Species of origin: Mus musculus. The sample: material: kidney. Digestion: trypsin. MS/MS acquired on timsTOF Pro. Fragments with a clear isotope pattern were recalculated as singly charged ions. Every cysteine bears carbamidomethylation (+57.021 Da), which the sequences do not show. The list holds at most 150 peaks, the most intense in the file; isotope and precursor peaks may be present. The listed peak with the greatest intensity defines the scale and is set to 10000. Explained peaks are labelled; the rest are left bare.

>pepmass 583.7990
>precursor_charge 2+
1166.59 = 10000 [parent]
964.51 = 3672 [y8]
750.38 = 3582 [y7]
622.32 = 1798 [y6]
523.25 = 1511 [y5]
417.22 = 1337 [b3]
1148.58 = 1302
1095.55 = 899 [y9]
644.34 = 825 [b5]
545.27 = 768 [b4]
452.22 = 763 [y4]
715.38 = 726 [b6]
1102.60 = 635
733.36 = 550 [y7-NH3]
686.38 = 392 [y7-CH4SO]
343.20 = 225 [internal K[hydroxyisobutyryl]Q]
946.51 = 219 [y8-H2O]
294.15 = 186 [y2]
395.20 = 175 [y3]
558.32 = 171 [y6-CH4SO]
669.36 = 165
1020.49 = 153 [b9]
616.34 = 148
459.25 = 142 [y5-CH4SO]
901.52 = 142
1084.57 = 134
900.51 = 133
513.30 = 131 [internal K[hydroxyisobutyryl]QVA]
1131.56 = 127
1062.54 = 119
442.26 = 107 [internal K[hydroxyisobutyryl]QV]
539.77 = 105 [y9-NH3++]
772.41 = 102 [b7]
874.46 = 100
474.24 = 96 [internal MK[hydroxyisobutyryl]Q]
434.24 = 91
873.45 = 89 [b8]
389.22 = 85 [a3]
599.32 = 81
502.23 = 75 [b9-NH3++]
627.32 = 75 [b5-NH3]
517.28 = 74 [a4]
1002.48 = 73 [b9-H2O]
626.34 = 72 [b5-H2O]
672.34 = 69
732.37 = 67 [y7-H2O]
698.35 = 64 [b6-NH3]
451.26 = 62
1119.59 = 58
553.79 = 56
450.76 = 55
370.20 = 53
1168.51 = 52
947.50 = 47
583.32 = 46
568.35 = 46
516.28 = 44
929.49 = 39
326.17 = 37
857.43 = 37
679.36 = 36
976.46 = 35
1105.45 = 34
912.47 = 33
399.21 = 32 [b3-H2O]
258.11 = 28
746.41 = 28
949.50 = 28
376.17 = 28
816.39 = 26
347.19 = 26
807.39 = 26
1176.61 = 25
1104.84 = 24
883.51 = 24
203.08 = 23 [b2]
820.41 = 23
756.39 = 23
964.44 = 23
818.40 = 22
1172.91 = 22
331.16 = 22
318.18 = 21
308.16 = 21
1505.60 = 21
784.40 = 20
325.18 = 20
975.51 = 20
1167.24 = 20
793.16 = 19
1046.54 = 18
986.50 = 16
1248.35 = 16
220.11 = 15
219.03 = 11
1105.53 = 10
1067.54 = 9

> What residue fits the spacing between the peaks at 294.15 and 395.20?
Spacing 101.05 -> threonine (T), residue mass 101.05.

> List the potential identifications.
AMK[hydroxyisobutyryl]QVAGTM[Oxidation]K
Conf.: 90%
Also possible: nothing close

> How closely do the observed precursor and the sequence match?
Referenced to the computed m/z of 583.7990, the error is -0.1 ppm.

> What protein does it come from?
ATP synthase F(1) complex subunit alpha, mitochondrial (Atp5f1a, Q03265), residues 425 to 434.

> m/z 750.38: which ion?
The ion y7 accounts for m/z 750.38: the last 7 residues (QVAGTMK), charge 1+.